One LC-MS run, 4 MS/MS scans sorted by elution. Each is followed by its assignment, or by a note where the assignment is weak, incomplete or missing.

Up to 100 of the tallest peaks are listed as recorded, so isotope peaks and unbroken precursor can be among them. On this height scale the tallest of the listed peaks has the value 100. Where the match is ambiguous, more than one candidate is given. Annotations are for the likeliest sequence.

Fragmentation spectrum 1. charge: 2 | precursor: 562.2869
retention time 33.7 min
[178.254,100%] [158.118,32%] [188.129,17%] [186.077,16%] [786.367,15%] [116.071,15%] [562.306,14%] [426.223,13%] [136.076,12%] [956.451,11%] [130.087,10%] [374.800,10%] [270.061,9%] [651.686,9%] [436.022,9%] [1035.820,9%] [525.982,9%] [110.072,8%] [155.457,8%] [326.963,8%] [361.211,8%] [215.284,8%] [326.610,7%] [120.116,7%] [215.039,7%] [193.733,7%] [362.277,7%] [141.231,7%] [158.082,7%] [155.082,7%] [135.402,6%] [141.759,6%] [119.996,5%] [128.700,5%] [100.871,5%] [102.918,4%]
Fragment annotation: no assignments
Putative peptide: unidentified
Observed mass: 1122.559 Da

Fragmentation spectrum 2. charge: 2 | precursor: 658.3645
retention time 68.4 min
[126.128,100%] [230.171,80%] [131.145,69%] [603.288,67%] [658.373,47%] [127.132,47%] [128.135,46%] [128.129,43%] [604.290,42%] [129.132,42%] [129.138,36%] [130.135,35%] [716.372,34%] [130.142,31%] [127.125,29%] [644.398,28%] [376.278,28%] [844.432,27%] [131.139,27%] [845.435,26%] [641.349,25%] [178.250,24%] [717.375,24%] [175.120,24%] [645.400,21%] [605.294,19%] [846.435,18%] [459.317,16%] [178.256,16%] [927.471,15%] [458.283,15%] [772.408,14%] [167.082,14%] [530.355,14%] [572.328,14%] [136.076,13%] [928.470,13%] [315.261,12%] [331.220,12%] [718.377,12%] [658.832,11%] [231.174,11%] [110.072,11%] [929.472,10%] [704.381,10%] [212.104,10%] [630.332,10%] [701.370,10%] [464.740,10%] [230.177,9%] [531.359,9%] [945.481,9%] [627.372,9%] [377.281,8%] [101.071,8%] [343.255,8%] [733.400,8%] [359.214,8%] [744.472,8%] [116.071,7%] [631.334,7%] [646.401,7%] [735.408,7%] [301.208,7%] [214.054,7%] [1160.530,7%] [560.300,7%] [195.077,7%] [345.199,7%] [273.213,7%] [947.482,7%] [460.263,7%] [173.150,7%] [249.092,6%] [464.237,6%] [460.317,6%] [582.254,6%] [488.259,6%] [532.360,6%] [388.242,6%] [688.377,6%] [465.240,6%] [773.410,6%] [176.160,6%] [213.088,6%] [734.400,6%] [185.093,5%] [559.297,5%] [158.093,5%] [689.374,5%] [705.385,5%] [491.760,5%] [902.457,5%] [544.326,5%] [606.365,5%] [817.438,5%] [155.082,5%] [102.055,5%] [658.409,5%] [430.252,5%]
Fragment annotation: y1 175.120, y5 544.326, b1 345.199, b2 458.283, b5 772.408, y1-NH3 158.093, imm(Q) 101.071, imm(E) 102.055, cleaved tag 230.171, reporter 126.128, reporter 127.125, reporter 127.132, reporter 128.129, reporter 128.135, reporter 129.132, reporter 129.138, reporter 130.135, reporter 130.142, reporter 131.139, reporter 131.145, cleaved tag isotope 231.174, b5 isotope 773.410
Putative peptide: (tmt)-DLGQEIAQGR
Match probability: 40%
Alternative assignments: other - 60%
Observed mass: 1314.714 Da
Probably co-isolated: (tmt)-EEDLQTM(ox)AVNAM(ox)K(tmt)/3 at m/z 657.34, with y1 376.278, b2 488.259, b3 603.288, b4 716.372, b5 844.432, b6 945.481

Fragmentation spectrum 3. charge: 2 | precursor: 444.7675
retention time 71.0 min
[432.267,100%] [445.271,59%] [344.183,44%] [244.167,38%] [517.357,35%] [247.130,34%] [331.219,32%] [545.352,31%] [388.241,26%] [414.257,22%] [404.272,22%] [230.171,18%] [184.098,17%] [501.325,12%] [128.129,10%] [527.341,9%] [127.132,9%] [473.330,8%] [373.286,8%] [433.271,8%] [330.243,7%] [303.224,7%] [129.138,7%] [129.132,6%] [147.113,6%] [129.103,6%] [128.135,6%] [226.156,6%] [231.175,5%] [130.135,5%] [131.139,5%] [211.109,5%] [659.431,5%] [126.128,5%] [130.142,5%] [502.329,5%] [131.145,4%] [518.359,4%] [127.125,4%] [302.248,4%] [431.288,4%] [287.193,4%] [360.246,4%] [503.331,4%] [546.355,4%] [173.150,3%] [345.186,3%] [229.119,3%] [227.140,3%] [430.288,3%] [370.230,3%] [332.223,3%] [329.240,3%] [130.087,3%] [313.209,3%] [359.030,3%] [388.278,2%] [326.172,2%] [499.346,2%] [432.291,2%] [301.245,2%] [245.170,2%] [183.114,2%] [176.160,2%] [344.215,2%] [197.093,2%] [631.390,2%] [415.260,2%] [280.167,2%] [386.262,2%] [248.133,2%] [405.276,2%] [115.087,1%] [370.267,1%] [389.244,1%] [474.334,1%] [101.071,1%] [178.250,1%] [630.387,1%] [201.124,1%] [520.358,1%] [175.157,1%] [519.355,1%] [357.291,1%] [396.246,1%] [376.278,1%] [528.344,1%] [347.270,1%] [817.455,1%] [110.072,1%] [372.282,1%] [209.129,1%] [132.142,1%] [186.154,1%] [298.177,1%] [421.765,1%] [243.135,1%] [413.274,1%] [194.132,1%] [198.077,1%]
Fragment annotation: no assignments
Putative peptide: unidentified
Observed mass: 887.520 Da

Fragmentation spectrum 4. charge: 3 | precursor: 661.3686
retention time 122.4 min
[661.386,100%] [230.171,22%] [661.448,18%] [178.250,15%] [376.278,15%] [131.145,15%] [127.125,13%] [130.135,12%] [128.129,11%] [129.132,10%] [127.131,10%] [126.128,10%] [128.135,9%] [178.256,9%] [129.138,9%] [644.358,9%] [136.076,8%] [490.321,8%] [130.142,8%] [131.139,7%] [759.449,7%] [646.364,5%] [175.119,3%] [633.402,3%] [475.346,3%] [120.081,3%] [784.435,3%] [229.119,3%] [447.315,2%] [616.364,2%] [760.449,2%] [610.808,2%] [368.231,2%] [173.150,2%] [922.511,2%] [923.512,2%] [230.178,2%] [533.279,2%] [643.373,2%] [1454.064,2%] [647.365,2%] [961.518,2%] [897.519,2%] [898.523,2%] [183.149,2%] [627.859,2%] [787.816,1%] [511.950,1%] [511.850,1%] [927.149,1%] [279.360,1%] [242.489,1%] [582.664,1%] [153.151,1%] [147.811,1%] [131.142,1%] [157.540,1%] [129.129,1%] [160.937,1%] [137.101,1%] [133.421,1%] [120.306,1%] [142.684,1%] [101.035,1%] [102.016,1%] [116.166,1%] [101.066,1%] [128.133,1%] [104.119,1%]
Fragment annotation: y1 175.119, y8 961.518, b3 533.279, b4 646.364, b5 759.449, b6 922.511, y7-CH4SO 784.435, y8-CH4SO 897.519, imm(Y) 136.076, cleaved tag 230.171, reporter 126.128, reporter 127.125, reporter 127.131, reporter 128.129, reporter 128.133, reporter 128.135, reporter 129.129, reporter 129.132, reporter 129.138, reporter 130.135, reporter 130.142, reporter 131.139, reporter 131.142, reporter 131.145, b4 isotope 647.365, b5 isotope 760.449, y8-CH4SO isotope 898.523, b6 isotope 923.512
Putative peptide: (tmt)-DTSLIYVLAM(ox)NDLLR
Match probability: 55%
Alternative assignments: other - 45%
Observed mass: 1981.084 Da

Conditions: The biological material was derived from Desulfitobacterium hafniense DCB-2. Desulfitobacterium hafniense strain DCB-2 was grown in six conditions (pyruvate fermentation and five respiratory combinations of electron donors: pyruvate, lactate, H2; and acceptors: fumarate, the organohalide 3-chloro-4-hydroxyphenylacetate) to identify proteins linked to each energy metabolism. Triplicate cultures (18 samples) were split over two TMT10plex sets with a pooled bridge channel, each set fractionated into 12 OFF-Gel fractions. Experimental condition: strain: DCB-2; material: cells; extract: OFF-Gel peptide fraction; fraction: 01. The protease here was trypsin. Instrument = Orbitrap Fusion Lumos; fragmentation = HCD.